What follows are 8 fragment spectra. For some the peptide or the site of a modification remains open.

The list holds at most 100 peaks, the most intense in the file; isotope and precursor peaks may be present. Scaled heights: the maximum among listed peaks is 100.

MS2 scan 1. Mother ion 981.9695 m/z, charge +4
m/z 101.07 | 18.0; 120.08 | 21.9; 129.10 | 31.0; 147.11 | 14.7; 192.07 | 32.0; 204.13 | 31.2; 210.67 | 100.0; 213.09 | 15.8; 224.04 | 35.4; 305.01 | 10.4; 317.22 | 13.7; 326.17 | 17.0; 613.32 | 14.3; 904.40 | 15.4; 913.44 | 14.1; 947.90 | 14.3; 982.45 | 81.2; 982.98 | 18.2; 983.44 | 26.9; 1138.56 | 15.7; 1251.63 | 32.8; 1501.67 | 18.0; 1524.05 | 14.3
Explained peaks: 147.11: y1, 204.13: y2, 317.22: y3, 904.40: y17²⁺, 913.44: b9, 1138.56: b11, 129.10: y1-H2O, 101.07: a2, 326.17: int(PDL), 120.08: Imm-F
Top hit: GAQTASHM(+15.99)IKPDLFFALDASPANDMSGDKNEFGQLGK
Confidence: uncertain
Could also be: GAQTASHMIKPDLFFALDASPANDM(+15.99)SGDKNEFGQLGK, outside chance

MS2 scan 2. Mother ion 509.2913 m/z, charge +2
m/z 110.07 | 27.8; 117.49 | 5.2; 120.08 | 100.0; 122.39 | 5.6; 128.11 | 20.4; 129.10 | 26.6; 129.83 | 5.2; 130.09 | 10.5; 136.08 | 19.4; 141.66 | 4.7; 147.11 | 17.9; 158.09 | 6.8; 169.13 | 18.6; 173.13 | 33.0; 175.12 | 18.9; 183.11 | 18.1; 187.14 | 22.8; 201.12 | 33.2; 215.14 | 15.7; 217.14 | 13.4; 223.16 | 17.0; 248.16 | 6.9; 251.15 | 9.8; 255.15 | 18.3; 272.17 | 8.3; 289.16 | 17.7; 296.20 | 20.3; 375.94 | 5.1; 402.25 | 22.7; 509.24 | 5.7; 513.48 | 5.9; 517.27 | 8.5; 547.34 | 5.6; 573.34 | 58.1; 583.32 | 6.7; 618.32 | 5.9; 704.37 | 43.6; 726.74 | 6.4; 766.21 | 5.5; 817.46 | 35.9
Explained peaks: 175.12: y1, 272.17: y2, 573.34: y5, 704.37: y6, 817.46: y7, 201.12: b2, 158.09: y1-NH3, 255.15: y2-NH3, 183.11: b2-H2O, 296.20: b3-H2O, 173.13: a2, 187.14: int(TL-CO), 215.14: int(TL)
Top hit: VTLMSTLPR
Confidence: secure
Could also be: nothing close

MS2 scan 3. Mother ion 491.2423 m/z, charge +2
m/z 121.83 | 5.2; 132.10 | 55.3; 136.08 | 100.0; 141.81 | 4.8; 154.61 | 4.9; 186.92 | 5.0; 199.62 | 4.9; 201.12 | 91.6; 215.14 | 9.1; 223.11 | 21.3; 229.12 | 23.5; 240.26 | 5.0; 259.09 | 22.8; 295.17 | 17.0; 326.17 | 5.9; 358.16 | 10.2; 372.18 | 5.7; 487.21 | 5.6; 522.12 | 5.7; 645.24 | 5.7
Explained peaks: 132.10: y1, 295.17: y2, 229.12: b2, 358.16: b3, 487.21: b4, 201.12: a2, 259.09: int(EE), 372.18: int(IEE), 136.08: Imm-Y
Top hit: DIEEISYL
Confidence: secure
Could also be: nothing close

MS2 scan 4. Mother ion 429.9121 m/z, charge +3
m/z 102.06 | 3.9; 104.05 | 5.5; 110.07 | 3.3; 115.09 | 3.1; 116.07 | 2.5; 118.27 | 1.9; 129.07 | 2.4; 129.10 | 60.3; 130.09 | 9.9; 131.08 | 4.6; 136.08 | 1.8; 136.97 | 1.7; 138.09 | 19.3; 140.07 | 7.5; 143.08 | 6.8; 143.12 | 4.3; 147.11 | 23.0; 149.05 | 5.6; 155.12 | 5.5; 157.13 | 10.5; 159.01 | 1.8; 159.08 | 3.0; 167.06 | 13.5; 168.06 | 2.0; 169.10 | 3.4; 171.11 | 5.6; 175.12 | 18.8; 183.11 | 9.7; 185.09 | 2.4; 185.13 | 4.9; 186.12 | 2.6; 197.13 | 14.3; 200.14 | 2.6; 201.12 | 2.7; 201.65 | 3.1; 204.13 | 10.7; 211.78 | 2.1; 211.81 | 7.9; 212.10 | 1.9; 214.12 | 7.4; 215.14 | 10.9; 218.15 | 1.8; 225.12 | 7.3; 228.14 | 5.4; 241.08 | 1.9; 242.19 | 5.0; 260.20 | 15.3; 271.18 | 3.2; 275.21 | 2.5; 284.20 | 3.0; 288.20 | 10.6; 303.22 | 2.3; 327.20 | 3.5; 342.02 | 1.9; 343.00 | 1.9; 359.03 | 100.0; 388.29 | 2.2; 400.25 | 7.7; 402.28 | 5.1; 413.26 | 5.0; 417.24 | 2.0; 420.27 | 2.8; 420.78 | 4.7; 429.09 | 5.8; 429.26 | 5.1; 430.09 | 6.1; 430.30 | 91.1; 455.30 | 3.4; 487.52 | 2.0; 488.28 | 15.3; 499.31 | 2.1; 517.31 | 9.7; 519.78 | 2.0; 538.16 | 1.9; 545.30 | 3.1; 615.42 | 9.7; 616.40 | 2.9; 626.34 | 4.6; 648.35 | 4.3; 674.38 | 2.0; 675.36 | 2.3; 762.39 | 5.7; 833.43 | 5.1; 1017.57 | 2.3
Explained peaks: 175.12: y1, 303.22: y2, 402.28: y3, 201.65: y3²⁺, 517.31: y4, 648.35: y5, 762.39: y6, 833.43: y7, 1017.57: y9, 200.14: b2, 271.18: b3, 455.30: b5, 183.11: b2-NH3, 104.05: Imm-M
Top hit: KAAALANMDVKR
Confidence: probable
Could also be: nothing close

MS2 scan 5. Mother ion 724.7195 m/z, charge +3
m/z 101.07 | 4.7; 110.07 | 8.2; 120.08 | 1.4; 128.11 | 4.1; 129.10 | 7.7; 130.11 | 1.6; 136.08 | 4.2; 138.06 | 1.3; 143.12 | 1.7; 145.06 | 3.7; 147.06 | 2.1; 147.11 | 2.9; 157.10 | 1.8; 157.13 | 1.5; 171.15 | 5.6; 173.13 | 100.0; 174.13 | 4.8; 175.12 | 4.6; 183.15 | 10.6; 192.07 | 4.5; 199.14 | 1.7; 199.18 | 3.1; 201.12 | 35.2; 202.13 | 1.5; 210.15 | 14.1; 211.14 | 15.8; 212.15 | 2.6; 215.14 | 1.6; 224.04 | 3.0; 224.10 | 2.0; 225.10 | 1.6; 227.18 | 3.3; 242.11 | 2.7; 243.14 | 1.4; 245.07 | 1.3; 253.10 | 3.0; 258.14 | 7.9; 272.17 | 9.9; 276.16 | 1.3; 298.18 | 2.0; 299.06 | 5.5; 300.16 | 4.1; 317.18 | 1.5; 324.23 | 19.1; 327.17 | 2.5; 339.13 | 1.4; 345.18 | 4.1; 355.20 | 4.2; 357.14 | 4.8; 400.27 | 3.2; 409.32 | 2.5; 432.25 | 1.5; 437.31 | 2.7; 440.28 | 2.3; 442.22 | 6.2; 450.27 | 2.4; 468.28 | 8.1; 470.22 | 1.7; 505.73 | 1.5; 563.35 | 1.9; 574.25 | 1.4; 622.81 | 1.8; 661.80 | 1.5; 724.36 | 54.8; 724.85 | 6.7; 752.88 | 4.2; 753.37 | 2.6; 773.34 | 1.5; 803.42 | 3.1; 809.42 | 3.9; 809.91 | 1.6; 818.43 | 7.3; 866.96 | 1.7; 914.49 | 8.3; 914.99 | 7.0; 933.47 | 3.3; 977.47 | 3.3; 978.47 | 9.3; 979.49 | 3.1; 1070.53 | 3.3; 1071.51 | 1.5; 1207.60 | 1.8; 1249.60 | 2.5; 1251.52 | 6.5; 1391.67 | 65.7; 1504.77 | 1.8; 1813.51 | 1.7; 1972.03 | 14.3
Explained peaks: 175.12: y1, 272.17: y2, 400.27: y3, 818.43: y6, 933.47: y7, 1070.53: y8, 1207.60: y9, 1391.67: y11, 1504.77: y12, 752.88: y12²⁺, 809.42: y13²⁺, 914.49: y15²⁺, 1972.03: y17, 201.12: b2, 258.14: b3, 345.18: b4, 442.22: b5, 327.17: b4-H2O, 173.13: a2, 317.18: a4, 129.10: int(VG-CO), 145.06: int(GS), 157.10: int(VG), 183.15: int(PL-CO), 199.18: int(LL-CO), 211.14: int(PL), 224.10: int(GSP-H2O), 225.10: int(SH), 227.18: int(LL), 242.11: int(GSP), 253.10: int(HD), 298.18: int(SPL), 324.23: int(PLL), 355.20: int(GSPL), 437.31: int(PLLL), 110.07: Imm-H, 130.11: int(VG-CO) iso1, 174.13: a2 iso1, 202.13: b2 iso1, 212.15: int(PL) iso1, 914.99: y15²⁺ iso1
Top hit: TVGSPLLLPSHHDC[+71.0371]MIKPR
Confidence: probable
Could also be: nothing close

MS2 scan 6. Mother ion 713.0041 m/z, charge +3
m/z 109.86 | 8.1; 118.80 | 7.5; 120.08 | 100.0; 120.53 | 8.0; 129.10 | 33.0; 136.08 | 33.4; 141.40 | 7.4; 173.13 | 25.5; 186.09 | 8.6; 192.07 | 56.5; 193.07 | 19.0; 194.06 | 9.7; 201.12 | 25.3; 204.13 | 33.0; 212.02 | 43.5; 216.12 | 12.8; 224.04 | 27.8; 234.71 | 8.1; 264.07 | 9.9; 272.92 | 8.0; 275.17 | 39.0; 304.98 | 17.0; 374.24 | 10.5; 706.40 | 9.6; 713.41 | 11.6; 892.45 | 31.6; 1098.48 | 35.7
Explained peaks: 204.13: y2, 275.17: y3, 374.24: y4, 892.45: y9, 201.12: b2, 1098.48: b9, 129.10: y1-H2O, 173.13: a2, 186.09: int(GQ), 120.08: Imm-F, 136.08: Imm-Y
Top hit: ISYYRGDNEFGEGQFVAGK
Confidence: probable
Could also be: nothing close

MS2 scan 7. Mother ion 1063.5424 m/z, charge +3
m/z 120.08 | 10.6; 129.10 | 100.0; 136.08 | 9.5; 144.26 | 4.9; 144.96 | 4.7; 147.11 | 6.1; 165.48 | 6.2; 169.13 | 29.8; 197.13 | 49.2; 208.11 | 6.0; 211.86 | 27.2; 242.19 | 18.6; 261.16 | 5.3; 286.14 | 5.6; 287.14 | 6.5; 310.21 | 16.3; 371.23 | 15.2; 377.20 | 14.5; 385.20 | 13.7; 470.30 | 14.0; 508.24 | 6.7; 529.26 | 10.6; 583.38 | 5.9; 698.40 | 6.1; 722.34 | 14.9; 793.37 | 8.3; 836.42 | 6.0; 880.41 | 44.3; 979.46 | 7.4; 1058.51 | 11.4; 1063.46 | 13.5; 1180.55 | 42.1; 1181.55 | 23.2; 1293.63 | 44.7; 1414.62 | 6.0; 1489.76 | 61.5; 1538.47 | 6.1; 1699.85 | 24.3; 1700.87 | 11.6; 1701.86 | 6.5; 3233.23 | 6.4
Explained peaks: 147.11: y1, 377.20: y3, 508.24: y4, 722.34: y6, 793.37: y7, 880.41: y8, 979.46: y9, 1180.55: y11, 1293.63: y12, 1489.76: y14, 242.19: b2, 371.23: b3, 470.30: b4, 583.38: b5, 698.40: b6, 1058.51: b9, 1699.85: b15, 129.10: y1-H2O, 169.13: int(VP-CO), 197.13: int(VP), 286.14: int(ADV), 310.21: int(PVI)
Top hit: LKEVLDAC[+71.0371]DIKDADVPVISNVSADVMTEK
Confidence: probable
Could also be: nothing close

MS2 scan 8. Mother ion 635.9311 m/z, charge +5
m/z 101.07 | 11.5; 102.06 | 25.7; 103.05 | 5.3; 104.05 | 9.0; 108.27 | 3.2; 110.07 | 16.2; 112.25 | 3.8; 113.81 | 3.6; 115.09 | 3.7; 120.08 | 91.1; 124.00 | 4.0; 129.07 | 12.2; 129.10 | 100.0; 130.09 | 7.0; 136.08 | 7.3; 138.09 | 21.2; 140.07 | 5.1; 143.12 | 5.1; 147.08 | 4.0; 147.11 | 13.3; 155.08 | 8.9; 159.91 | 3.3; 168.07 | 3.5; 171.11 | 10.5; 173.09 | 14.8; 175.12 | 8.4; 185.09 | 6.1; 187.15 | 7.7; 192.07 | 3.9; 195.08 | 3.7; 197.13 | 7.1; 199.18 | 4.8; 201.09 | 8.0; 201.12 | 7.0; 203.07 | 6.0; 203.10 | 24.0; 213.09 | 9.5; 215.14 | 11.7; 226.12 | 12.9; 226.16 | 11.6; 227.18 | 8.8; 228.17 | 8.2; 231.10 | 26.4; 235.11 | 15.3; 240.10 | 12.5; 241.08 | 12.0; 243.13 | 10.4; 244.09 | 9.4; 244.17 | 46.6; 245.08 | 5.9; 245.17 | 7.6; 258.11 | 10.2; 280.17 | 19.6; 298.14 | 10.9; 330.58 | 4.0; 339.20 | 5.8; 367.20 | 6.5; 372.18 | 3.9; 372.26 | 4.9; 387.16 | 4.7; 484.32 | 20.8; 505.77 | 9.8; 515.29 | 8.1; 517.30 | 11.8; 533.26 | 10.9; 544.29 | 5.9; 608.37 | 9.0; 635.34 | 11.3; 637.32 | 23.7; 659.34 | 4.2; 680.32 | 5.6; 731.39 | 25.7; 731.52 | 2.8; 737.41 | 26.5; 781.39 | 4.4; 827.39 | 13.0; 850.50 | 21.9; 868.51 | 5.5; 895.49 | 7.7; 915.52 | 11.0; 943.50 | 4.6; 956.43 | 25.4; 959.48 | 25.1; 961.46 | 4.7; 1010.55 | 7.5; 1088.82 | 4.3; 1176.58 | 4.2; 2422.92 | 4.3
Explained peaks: 147.11: y1, 244.17: y2, 372.26: y3, 367.20: y6²⁺, 959.48: y8, 544.29: y9²⁺, 659.34: y11²⁺, 201.09: b2, 868.51: b8, 129.10: y1-H2O, 130.09: y1-NH3, 226.16: y2-H2O, 895.49: y8-CH4SO, 608.37: b6-H2O, 737.41: b7-H2O, 850.50: b8-H2O, 102.06: a1, 173.09: a2, 484.32: int(LKLE), 101.07: Imm-Q, 104.05: Imm-M, 120.08: Imm-F, 245.17: y2 iso1
Top hit: EAALKLELLTEEQFNEMVKPEDM(+15.99)VKPK
Confidence: probable
Could also be: nothing close

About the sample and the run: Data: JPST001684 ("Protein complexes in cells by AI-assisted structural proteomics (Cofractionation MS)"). Source species: Bacillus subtilis subsp. subtilis str. 168. The digest was prepared with trypsin. Instrument of acquisition: Q Exactive.